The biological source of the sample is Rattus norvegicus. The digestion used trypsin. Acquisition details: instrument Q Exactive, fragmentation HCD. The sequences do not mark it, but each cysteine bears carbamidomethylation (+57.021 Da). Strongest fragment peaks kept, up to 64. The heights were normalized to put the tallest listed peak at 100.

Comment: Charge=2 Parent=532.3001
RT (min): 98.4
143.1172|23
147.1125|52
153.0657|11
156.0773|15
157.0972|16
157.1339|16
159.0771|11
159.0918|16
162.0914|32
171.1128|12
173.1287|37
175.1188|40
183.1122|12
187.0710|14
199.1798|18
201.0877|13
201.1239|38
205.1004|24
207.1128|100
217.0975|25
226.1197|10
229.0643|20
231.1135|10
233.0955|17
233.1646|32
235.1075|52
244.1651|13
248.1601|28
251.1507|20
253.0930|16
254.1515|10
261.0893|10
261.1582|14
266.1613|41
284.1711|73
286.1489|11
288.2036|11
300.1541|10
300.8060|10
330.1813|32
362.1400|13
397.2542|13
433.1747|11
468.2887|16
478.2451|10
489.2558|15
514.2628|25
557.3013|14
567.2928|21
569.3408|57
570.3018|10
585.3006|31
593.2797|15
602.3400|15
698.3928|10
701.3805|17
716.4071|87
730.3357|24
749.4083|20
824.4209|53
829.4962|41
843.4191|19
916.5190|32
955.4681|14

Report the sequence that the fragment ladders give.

In neutral form, the 2+ precursor at m/z 532.3001 has a mass of 1062.586 Da.

Reading from the C-terminal end, the y series starts at water plus a proton (19.018):
y1 147.1125: +128.0947 = K
y2 284.1711: +137.0586 = H
y3 397.2542: +113.0831 = L/I
y4 468.2887: +71.0345 = A
y5 569.3408: +101.0521 = T
y6 716.4071: +147.0663 = F
y7 829.4962: +113.0891 = L/I
y8 916.5190: +87.0228 = S
Delta (MH+ - last y): 147.07 = F

FSLFTAIHK matches; calculated mass 1062.586 Da. The ladders do not distinguish L from I.

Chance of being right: 0.99
Fragment matches:
mz,ion
147.1125,y1
207.1128,a2
217.0975,b2-H2O
235.1075,b2
266.1613,y2-H2O
284.1711,y2
330.1813,b3-H2O
397.2542,y3
468.2887,y4
569.3408,y5
698.3928,y6-H2O
716.4071,y6
829.4962,y7
916.5190,y8